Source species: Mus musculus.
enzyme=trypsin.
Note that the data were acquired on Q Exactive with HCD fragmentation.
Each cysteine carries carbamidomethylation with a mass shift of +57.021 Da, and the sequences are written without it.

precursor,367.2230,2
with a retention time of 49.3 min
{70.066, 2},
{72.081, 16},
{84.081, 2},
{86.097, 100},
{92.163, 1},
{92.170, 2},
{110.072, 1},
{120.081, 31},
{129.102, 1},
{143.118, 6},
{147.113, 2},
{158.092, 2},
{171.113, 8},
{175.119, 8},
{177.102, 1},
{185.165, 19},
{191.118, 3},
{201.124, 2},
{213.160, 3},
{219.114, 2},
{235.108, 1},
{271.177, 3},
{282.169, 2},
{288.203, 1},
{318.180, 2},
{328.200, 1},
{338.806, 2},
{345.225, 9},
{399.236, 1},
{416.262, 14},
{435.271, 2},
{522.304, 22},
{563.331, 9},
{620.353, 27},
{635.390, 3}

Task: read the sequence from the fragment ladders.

The uncharged mass of the precursor at m/z 367.2230 (2+) is 732.431 Da.

Take water plus a proton (19.018) as the start and read the y series from the C-terminus:
y1 175.119: +156.101 = R
y2 288.203: +113.084 = L/I
y3 345.225: +57.022 = G
y4 416.262: +71.037 = A
y5 563.331: +147.069 = F
y6 620.353: +57.022 = G
Remaining mass between the last y ion and MH+: 113.09 = L/I

Starting from a proton (1.007), the b series reads from the N-terminus:
b2 171.113: +170.106 = maybe A + V, or G + L/I; order not shown
b3 318.180: +147.067 = F

Answer: the peptide is LGFAGLR, with calculated mass 732.428 Da. Caveat: nothing in these steps tells L from I.

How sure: 99%
Fragment annotation: 86.097 immonium L/I; 120.081 immonium F; 143.118 a_2; 158.092 y_1-NH3; 171.113 b_2; 175.119 y_1; 191.118 internal-FA-CO; 219.114 internal-FA; 271.177 y_2-NH3; 282.169 y_5++; 288.203 y_2; 318.180 b_3; 328.200 y_3-NH3; 345.225 y_3; 399.236 y_4-NH3; 416.262 y_4; 563.331 y_5; 620.353 y_6